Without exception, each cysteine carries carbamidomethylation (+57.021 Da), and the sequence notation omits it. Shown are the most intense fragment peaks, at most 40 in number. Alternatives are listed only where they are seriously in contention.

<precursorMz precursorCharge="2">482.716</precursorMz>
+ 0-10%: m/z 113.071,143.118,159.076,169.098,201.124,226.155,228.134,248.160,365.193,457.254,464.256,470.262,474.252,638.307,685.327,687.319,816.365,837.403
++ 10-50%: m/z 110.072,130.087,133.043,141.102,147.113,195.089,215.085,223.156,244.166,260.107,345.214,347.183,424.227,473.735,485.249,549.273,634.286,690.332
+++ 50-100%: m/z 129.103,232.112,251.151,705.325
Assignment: CVACETPK
Confidence: 99%
Could also be: nothing close
Modified residues: only the fixed ones
Formula: C38H65N11O14S2
Share of listed intensity explained: 51%
Bonds covered: 6 of 7
Neutral mass: 963.417 Da
Residues whose order the peaks leave open: C1-V2
Fragment assignments:
* 147.11 = y1+
* 244.17 = y2+
* 345.21 = y3+
* 474.25 = y4+
* 634.29 = y5+
* 705.33 = y6+
* 260.11 = b2+
* 129.10 = y1-H2O+
* 130.09 = y1-NH3+
* 226.16 = y2-H2O+
* 687.32 = y6-H2O+
* 133.04 = a1+
* 232.11 = a2+

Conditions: The origin of the sample is Homo sapiens. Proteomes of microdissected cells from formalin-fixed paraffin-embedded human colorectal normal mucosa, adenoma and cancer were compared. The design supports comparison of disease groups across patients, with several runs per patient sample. The digest was prepared with trypsin. Fragmentation | HCD.